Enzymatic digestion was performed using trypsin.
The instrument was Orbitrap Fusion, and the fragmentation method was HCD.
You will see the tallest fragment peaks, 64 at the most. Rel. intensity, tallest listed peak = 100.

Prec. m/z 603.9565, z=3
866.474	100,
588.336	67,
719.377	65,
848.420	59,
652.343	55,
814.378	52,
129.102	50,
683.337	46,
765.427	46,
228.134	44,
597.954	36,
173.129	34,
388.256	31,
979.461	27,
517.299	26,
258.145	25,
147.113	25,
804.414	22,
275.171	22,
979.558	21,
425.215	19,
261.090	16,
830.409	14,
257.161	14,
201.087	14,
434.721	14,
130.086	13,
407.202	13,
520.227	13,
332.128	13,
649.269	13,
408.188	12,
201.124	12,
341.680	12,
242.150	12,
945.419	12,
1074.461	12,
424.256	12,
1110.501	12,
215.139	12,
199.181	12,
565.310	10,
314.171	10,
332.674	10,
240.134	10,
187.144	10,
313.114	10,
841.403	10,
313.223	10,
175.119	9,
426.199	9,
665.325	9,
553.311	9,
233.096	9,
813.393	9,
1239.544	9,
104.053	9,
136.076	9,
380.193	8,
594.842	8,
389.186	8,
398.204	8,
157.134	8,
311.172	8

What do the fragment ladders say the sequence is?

The precursor ion at m/z 603.9565 carries charge 3+, so its neutral mass is 1808.848 Da.

From the C-terminus, the y series, with water plus one proton (19.018) as its origin:
y1 147.113: +128.095 = K
y2 275.171: +128.058 = Q
y3 388.256: +113.085 = L/I
y4 517.299: +129.043 = E
y5 588.336: +71.037 = A
y6 719.377: +131.041 = M
y7 848.420: +129.043 = E
y8 979.461: +131.041 = M
y9 1110.501: +131.040 = M
y10 1239.544: +129.043 = E
Subtract the last y ion from the whole peptide (MH+): 570.31 = residues not identified by this step

From these steps alone: <gap 570.31>EMMEMAELQK. L stands for leucine or isoleucine, which have the same mass.

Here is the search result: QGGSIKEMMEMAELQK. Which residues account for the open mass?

Gap 570.31 -> QGGSIK (570.313)
Calculated mass 1808.847 Da; observed 1808.848 Da.

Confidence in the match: near certain, 99%
Ion assignments: [(104.053, "imm M"), (129.102, "y1-H2O"), (130.086, "y1-NH3"), (147.113, "y1"), (173.129, "SI-CO internal"), (201.087, "AE internal"), (201.124, "SI internal"), (233.096, "EM-CO internal"), (242.150, "LQ internal"), (257.161, "y2-H2O"), (258.145, "y2-NH3"), (261.090, "EM internal"), (275.171, "y2"), (313.114, "b4-NH3"), (314.171, "AEL internal"), (332.128, "EMA internal"), (341.680, "b7-H2O 2+"), (388.256, "y3"), (389.186, "KEM internal"), (407.202, "b8-H2O 2+"), (425.215, "b5-H2O"), (426.199, "b5-NH3"), (517.299, "y4"), (520.227, "KEMM internal"), (553.311, "b6-H2O"), (588.336, "y5"), (597.954, "p-H2O 3+"), (683.337, "b7-NH3"), (719.377, "y6"), (813.393, "b8-H2O"), (814.378, "b8-NH3"), (830.409, "y7-H2O"), (841.403, "y15 2+"), (848.420, "y7"), (945.419, "b9-NH3"), (979.461, "y8"), (1074.461, "b10-NH3"), (1110.501, "y9"), (1239.544, "y10")]